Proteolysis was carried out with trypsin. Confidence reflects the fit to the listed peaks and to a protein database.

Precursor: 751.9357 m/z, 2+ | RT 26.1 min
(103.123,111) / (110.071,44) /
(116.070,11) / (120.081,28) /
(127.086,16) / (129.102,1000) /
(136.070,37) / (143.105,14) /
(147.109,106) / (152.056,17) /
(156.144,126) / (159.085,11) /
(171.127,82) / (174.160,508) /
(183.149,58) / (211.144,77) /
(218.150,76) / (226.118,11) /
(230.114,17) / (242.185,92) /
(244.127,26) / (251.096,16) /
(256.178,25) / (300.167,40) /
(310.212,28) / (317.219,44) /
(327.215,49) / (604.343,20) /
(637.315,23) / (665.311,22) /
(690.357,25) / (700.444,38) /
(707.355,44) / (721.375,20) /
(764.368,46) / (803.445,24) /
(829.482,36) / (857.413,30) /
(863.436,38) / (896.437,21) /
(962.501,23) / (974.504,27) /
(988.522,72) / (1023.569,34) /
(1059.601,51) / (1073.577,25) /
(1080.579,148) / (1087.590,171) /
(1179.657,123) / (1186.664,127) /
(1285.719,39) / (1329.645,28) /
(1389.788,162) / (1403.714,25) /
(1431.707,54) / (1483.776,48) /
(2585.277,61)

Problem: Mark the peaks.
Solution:
y2 218.150
y3 317.219
y8 700.444
y9 829.482
y11 1023.569
y12 1080.579
y13 1179.657
y15 1389.788
b2 211.144
b8 803.445
b11 988.522
b12 1087.590
b13 1186.664
b14 1285.719
y1-H2O 129.102
a2 183.149
a12 1059.601
internal PLV 310.212
Imm-H 110.071

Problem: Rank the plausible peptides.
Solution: {"LPLVGGHEGAGVVVAK": 0.99}

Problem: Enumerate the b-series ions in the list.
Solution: b2, b8, b11, b12, b13 and b14.

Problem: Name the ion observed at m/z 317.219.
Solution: The ion y3 accounts for m/z 317.219: the last 3 residues (VAK), charge 1+.

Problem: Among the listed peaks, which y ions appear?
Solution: y2, y3, y8, y9, y11, y12, y13 and y15.

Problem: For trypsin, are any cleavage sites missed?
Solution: None.